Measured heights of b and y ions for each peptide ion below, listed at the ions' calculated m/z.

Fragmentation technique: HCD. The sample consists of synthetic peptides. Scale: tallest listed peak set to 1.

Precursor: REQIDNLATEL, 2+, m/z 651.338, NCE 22
(132.102,0.06) y1
(261.145,0.26) y2
(362.192,0.38) y3
(378.685,0.03) b6++
(414.210,0.03) b3
(433.229,0.11) y4
(435.227,0.26) b7++
(470.746,0.38) b8++
(521.270,0.34) b9++
(527.294,0.08) b4
(546.313,0.03) y5
(585.791,0.27) b10++
(642.321,0.79) b5
(756.363,0.14) b6
(869.448,0.43) b7
(940.485,1.00) b8
(1041.532,0.68) b9
(1170.575,0.19) b10

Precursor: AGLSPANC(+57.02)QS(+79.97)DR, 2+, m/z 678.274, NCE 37
(129.066,0.23) b2
(175.119,1.00) y1
(242.150,0.76) b3
(290.146,0.45) y2
(329.182,0.62) b4
(457.144,0.15) y3
(514.187,0.33) y8++
(859.276,0.39) y6
(1027.366,0.56) y8

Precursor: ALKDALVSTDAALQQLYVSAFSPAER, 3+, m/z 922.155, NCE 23
(175.119,0.05) y1
(428.250,0.05) b4
(472.251,0.41) y4
(559.283,0.51) y5
(612.372,0.10) b6
(635.356,0.02) b13++
(684.351,0.02) y12++
(699.385,0.05) b14++
(706.352,0.54) y6
(711.440,0.32) b7
(748.381,0.05) y13++
(763.415,0.27) b15++
(777.389,0.39) y7
(819.957,0.27) b16++
(864.421,1.00) y8
(901.488,0.15) b17++
(951.023,0.10) b18++
(963.489,0.61) y9
(994.539,0.07) b19++
(1014.547,0.05) b10
(1085.584,0.07) b11
(1103.591,0.07) b21++
(1126.553,0.73) y10
(1147.107,0.07) b22++
(1156.621,0.10) b12
(1239.637,0.22) y11
(1269.705,0.10) b13
(1367.695,0.12) y12
(1397.763,0.07) b14
(1495.754,0.07) y13
(1525.822,0.02) b15
(1638.906,0.02) b16

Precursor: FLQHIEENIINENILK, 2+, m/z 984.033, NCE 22
(147.113,0.03) y1
(260.197,0.27) y2
(261.160,0.05) b2
(373.281,0.05) y3
(389.218,0.15) b3
(487.324,0.20) y4
(526.277,0.39) b4
(616.366,0.06) y5
(639.361,0.79) b5
(730.409,0.29) y6
(740.875,0.11) b12++
(768.404,0.33) b6
(789.928,0.97) y13++
(797.897,0.15) b13++
(843.493,0.27) y7
(853.957,0.67) y14++
(854.439,0.61) b14++
(897.446,0.26) b7
(910.499,0.11) y15++
(910.981,0.15) b15++
(956.578,0.05) y8
(1011.489,0.17) b8
(1070.620,0.20) y9
(1124.573,0.33) b9
(1199.663,0.27) y10
(1237.658,0.33) b10
(1328.706,1.00) y11
(1351.700,0.11) b11
(1441.790,0.44) y12
(1480.743,0.18) b12
(1578.849,0.24) y13
(1707.870,0.17) b14

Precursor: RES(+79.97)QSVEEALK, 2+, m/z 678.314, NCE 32
(147.113,1.00) y1
(260.197,0.67) y2
(286.151,0.37) b2
(331.234,0.49) y3
(384.158,0.04) b6++
(448.679,0.12) b7++
(453.149,0.05) b3
(460.277,0.34) y4
(513.200,0.06) b8++
(548.719,0.06) b9++
(581.208,0.05) b4
(589.319,0.14) y5
(668.240,0.12) b5
(688.388,0.07) y6
(767.308,0.21) b6
(775.420,0.10) y7
(896.351,0.41) b7
(903.478,0.12) y8
(1025.394,0.52) b8
(1070.477,0.04) y9
(1096.431,0.82) b9
(1209.515,0.32) b10

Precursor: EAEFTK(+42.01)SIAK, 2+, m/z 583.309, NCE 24
(147.113,0.14) y1
(201.087,0.19) b2
(218.150,0.19) y2
(330.130,0.18) b3
(331.234,0.06) y3
(345.213,0.08) y6++
(418.266,0.35) y4
(418.747,0.30) y7++
(477.198,0.03) b4
(483.269,0.10) y8++
(518.787,0.04) y9++
(588.372,0.53) y5
(689.419,1.00) y6
(836.488,0.68) y7
(965.530,0.35) y8
(1036.567,0.03) y9

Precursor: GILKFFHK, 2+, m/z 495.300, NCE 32
(147.113,0.65) y1
(171.113,0.62) b2
(284.172,0.54) y2
(284.197,0.08) b3
(353.705,0.18) y5++
(410.247,0.68) y6++
(412.292,0.05) b4
(422.247,0.08) b7++
(431.240,0.46) y3
(466.789,0.07) y7++
(559.360,0.18) b5
(578.309,1.00) y4
(706.404,0.99) y5
(819.488,0.78) y6
(843.488,0.28) b7